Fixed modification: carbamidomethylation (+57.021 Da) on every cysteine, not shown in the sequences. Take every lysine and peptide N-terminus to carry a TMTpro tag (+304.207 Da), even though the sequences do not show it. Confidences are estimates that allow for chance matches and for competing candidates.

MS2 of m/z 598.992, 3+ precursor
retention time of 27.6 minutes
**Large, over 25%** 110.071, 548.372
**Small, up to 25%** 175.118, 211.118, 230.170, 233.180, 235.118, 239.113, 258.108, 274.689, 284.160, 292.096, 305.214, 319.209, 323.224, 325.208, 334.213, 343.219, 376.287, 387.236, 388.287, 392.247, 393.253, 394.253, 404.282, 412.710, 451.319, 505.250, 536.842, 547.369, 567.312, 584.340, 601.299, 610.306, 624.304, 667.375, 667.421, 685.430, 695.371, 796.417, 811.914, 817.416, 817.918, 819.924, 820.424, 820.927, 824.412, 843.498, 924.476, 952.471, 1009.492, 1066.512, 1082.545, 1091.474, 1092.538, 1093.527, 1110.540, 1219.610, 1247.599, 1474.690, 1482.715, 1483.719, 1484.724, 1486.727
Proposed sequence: VM[+31.9898]QEQGTHPK (90%)
PTMs: dioxidation on M2
Chemical formula: C64[13C]14H129N17[15N]4O24S
Theoretical neutral mass: 1793.9591 Da
Intensity explained: 73%
Protein match: Myosin-9 (MYH9, P35579)
Protein positions: 546-555
Species: Homo sapiens
Measured neutral mass: 1793.954 Da
Assignments:
immonium H 110.071
int TH-CO 211.118
int HP 235.118
int TH 239.113
int QE 258.108
y2++ 274.689
int M[+31.9898]Q 292.096
whole tag 305.214
y3++ 343.219
a1+ 376.287
b1+ 404.282
y1+ 451.319
y2+ 548.372
b2+ 567.312
b8++ 624.304
a3+ 667.375
y3-H2O+ 667.421
y3+ 685.430
b3+ 695.371
a4+ 796.417
b4+ 824.412
y5+ 843.498
a5+ 924.476
b5+ 952.471
b6+ 1009.492
a7+ 1082.545
b7-H2O+ 1092.538
b7+ 1110.540
a8+ 1219.610
b8+ 1247.599

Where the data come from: Biological source: Homo sapiens. Protein cleavage by trypsin. The mass spectrometer used was Orbitrap Exploris 480, with HCD as the fragmentation method.